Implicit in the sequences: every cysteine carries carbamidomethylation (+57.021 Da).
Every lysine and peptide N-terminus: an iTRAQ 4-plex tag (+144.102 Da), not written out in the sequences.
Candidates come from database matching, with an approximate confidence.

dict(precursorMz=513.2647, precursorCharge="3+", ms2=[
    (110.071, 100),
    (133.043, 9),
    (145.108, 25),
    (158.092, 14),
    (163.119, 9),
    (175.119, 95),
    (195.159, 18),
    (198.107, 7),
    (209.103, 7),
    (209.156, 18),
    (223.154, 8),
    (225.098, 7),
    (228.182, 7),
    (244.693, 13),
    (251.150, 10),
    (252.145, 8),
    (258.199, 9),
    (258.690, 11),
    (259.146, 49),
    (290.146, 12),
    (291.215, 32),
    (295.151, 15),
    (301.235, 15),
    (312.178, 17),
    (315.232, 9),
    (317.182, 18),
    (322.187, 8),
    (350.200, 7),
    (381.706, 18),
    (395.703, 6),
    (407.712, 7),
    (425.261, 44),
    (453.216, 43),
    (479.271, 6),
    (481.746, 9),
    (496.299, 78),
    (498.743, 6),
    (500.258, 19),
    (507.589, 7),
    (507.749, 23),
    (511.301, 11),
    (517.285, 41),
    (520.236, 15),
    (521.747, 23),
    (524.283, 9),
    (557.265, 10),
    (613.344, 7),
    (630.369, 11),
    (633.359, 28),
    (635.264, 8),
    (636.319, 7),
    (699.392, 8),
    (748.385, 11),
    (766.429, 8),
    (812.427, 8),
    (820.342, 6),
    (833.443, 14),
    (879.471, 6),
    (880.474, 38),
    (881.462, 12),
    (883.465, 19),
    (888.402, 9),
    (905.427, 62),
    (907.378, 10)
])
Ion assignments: 175.119 [y1], 312.178 [y2], 425.261 [y3], 496.299 [y4], 633.359 [y5], 317.182 [y5 2+], 748.385 [y6], 517.285 [b3], 259.146 [b3 2+], 630.369 [b4], 395.703 [b5 2+], 905.427 [b6], 453.216 [b6 2+], 521.747 [b7 2+], 557.265 [b8 2+], 158.092 [y1-NH3], 295.151 [y2-NH3], 479.271 [y4-NH3], 500.258 [b3-NH3], 613.344 [b4-NH3], 888.402 [b6-NH3], 507.589 [parent-NH3 3+], 209.103 [int. HA], 223.154 [int. LH-CO], 251.150 [int. LH], 322.187 [int. HAL], 110.071 [immonium H], 133.043 [immonium C(cam)], 145.108 [intact tag]
Top hit: RTDLCDHALHR
Probability correct: 99%
Competing matches: none in contention
PTMs: only the fixed ones
Elemental formula: C60[13C]3H104N23[15N]O19S
Theoretical neutral mass: 1536.7701 Da
Share of listed intensity explained: 65%
Bonds covered: 8 of 10
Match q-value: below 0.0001

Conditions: Origin (species): Mus musculus. Conditions of this sample: material: sperm; itraq mix: Cmtm4 knockout and wild type. Digested with trypsin. Instrument of acquisition: Q Exactive.